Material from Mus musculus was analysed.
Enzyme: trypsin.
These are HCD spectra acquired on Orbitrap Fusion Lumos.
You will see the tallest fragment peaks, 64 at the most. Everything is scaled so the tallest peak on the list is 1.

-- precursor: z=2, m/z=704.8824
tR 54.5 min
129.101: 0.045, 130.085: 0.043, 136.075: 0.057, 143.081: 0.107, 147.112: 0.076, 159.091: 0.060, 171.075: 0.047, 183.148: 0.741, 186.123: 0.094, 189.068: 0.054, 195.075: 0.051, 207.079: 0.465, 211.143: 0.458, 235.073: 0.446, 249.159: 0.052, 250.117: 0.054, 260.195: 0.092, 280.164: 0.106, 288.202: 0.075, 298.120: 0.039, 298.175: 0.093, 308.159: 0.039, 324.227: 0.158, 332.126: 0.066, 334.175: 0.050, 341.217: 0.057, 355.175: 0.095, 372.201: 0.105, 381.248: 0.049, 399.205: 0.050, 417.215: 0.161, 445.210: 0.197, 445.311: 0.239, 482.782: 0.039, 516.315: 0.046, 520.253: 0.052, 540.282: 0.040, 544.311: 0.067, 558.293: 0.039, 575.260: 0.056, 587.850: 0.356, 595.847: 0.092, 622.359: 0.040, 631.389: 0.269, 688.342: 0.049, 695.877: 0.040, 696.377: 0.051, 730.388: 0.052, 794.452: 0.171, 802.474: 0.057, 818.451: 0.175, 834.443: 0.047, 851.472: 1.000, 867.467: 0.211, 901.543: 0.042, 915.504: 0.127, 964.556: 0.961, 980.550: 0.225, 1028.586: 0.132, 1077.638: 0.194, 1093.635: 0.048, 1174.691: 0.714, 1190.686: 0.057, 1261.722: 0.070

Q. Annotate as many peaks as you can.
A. y1-H2O at 129.10; y1-NH3 at 130.09; Imm-Y at 136.08; y1 at 147.11; Imm-W at 159.09; b2-CH4SO at 171.08; int. PI-CO at 183.15; a2 at 207.08; int. PI at 211.14; b2 at 235.07; y2 at 260.20; int. SPI-H2O at 280.16; int. SPI at 298.18; int. PIL at 324.23; b3 at 332.13; int. LGY at 334.18; int. WK(cam) at 372.20; int. PILG at 381.25; a4 at 417.22; b4 at 445.21; y3 at 445.31; y7++ at 482.78; int. LGYW at 520.25; b5-H2O at 540.28; int. PILGY at 544.31; b5 at 558.29; y9++ at 587.85; y10-H2O++ at 622.36; y4 at 631.39; p-H2O++ at 695.88; p-H2O++ iso1 at 696.38; int. PILGYW at 730.39; y5 at 794.45; y6-NH3 at 834.44; y6 at 851.47; y7 at 964.56; y8 at 1077.64; y9 at 1174.69; y10 at 1261.72

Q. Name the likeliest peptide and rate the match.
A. M(ox)SPILGYWK(cam)IK (confidence 90%)

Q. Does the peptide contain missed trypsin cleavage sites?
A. No site was missed.

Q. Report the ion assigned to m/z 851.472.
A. m/z 851.472: y6, the last 6 residues (GYWKIK), charge 1+.

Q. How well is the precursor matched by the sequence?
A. Theory gives m/z 704.8865; the error is then -5.8 ppm.